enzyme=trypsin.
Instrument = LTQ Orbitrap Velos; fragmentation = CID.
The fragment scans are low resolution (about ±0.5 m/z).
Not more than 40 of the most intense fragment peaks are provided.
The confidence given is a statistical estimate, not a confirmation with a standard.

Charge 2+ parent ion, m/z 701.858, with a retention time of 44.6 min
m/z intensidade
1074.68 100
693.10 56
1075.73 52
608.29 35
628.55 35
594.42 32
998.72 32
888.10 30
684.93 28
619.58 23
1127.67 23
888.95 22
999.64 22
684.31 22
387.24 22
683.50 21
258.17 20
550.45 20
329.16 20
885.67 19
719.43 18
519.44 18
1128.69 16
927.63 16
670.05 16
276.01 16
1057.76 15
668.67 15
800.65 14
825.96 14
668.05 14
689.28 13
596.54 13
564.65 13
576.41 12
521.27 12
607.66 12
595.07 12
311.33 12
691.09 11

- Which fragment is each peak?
  276.01 is y2, 619.58 is y5, 1074.68 is y9, 594.42 is y10 2+, 329.16 is b3, 885.67 is b8, 998.72 is b9, 1127.67 is b10, 564.65 is b10 2+, 628.55 is b11 2+, 258.17 is y2-H2O, 387.24 is y3-H2O, 311.33 is b3-H2O, 693.10 is p-H2O 2+, 999.64 is b9 isotope, 1075.73 is y9 isotope, 1128.69 is b10 isotope

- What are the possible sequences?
  NTLPTKETIEQE (near certain)

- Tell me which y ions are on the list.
  y2, y5, y9 and y10.

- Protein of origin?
  Thymosin beta-10 (TMSB10, P63313), residues 27 to 38.

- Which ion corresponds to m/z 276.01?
  At m/z 276.01 the ion is y2, which denotes the last 2 residues (QE), charge 1+.